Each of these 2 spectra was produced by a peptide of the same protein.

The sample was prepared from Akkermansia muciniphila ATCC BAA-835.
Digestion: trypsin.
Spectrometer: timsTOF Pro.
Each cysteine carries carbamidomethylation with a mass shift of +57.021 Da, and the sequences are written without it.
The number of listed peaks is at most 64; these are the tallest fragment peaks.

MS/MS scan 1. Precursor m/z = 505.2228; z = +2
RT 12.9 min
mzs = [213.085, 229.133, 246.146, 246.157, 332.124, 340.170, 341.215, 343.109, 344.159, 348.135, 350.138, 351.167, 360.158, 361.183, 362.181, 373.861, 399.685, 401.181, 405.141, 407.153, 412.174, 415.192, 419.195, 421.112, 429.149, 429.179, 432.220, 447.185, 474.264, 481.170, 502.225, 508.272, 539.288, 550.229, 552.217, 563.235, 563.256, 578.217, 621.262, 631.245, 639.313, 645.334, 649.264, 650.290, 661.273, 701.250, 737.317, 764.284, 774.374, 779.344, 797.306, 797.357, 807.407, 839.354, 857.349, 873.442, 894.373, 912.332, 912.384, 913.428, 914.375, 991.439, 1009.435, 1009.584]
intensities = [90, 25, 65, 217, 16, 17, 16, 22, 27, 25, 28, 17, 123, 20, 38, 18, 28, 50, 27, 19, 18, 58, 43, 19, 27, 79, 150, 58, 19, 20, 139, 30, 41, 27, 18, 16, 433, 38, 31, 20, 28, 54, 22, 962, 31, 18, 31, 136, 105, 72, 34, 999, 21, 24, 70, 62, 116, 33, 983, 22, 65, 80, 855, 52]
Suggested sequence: PDFSMADAR (99%)
Fragment assignments: y(7) (797.36); y(8) (912.38); y(6) (650.29); precursor (1009.44); y(5) (563.26); y(2) (246.16); y(4) (432.22); b(7) (764.28); b(3) (360.16); y(8)-H2O (894.37); b(2) (213.09); b(4)-H2O (429.18); y(7)-H2O (779.34); y(4)-NH3 (415.19); b(4) (447.19); b(5) (578.22); y(3)-NH3 (344.16); a(5) (550.23); internal SMAD (405.14); y(2)-NH3 (229.13); b(6) (649.26); y(3) (361.18); internal DFSM (481.17); b(6)-H2O (631.25)

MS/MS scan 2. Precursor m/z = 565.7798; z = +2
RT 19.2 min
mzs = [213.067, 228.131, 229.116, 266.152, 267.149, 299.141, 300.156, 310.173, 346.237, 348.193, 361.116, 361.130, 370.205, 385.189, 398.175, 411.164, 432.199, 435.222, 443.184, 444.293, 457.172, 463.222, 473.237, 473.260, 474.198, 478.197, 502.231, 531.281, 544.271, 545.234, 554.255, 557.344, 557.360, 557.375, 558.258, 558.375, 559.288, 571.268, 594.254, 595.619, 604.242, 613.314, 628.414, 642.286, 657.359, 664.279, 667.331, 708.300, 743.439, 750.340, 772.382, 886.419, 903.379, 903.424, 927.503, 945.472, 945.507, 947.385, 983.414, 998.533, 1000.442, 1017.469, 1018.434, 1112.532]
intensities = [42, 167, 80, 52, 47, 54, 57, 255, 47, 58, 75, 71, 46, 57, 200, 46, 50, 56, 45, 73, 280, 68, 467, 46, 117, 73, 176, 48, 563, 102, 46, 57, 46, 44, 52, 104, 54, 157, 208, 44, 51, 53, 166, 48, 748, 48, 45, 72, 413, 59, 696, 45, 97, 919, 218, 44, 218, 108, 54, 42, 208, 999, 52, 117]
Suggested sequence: INMDLAYYK (99%)
Fragment assignments: y(8) (1017.47); y(7) (903.42); y(5) (657.36); y(6) (772.38); y(4) (544.27); y(3) (473.24); b(4)-NH3 (457.17); y(2) (310.17); y(8)-NH3 (1000.44); b(2) (228.13); b(4) (474.20); internal DL (229.12); internal NMD (361.12)

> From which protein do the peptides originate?
Uncharacterized protein (Amuc_0513, B2UNY1).

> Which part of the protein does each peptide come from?
PDFSMADAR (346-354), INMDLAYYK (374-382).

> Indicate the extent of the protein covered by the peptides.
In residues: 18 of 733, or 2%.